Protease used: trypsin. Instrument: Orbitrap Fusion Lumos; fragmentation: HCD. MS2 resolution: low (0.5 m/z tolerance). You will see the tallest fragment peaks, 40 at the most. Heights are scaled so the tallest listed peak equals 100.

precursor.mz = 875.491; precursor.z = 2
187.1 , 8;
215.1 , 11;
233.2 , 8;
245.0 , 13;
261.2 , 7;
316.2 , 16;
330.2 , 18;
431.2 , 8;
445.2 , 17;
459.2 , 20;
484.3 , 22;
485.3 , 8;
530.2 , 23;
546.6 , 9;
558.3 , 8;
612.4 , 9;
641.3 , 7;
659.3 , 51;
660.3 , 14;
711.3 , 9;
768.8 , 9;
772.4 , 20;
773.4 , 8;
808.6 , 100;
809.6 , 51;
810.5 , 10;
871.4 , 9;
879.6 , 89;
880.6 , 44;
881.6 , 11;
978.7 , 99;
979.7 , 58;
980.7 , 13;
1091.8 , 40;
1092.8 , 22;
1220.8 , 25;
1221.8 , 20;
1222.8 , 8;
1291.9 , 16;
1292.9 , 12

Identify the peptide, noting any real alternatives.
1. DVDEAEIVAPVKPVIR, probability 0.99

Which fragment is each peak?
a2 (187.1), b2 (215.1), b3 (330.2), a4 (431.2), b4 (459.2), y4 (484.3), y4+i (485.3), b5 (530.2), y10(2+) (546.6), y5 (612.4), b6-H2O (641.3), b6 (659.3), b6+i (660.3), y14(2+) (768.8), b7 (772.4), b7+i (773.4), y7 (808.6), y7+i (809.6), b8 (871.4), y8 (879.6), y8+i (880.6), y9 (978.7), y9+i (979.7), y10 (1091.8), y10+i (1092.8), y11 (1220.8), y11+i (1221.8), y12 (1291.9), y12+i (1292.9)